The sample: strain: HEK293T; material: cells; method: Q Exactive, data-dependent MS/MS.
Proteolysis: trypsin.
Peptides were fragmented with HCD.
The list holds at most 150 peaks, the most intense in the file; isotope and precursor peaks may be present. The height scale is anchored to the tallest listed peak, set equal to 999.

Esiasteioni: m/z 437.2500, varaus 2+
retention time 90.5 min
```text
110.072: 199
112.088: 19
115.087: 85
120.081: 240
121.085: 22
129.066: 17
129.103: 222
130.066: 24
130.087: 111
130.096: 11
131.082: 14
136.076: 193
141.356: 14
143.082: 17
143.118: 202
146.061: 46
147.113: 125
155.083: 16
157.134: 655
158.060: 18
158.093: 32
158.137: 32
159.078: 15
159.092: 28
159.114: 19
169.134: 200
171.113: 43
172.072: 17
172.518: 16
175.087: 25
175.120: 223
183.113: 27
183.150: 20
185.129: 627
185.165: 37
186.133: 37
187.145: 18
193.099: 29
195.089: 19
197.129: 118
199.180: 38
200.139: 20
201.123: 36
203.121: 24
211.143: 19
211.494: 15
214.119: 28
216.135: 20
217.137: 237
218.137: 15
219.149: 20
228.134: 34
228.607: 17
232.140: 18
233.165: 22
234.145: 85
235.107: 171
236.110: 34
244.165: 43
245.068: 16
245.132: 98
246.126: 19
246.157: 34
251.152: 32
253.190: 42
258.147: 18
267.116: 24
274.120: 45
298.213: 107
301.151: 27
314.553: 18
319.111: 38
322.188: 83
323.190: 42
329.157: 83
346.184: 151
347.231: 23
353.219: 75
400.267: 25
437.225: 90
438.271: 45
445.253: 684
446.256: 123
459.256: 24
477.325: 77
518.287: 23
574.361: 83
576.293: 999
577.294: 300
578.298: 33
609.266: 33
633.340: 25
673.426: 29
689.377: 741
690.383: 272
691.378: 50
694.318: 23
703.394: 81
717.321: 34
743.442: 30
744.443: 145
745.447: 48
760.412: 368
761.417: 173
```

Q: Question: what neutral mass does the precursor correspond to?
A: Subtract 1.00728 from the m/z and multiply the result by 2: 872.485 Da.

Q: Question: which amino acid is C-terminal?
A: That is arginine (R).

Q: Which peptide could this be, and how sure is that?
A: LAIMVNGR [good]

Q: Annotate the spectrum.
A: y(1) (175.120), y(2) (232.140), y(3) (346.184), y(4) (445.253), y(5) (576.293), y(6) (689.377), y(7) (760.412), b(2) (185.129), b(3) (298.213), y(1)-NH3 (158.093), y(3)-NH3 (329.157), a(2) (157.134), NG internal (172.072), VN internal (214.119), IM-CO internal (217.137), IM internal (245.132), imm R-NH3 (112.088), a(2) isotope (158.137), b(2) isotope (186.133), y(4) isotope (446.256), y(5) isotope (577.294), y(5) 2nd isotope (578.298), y(6) isotope (690.383), y(7) isotope (761.417)

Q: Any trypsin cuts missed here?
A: None present.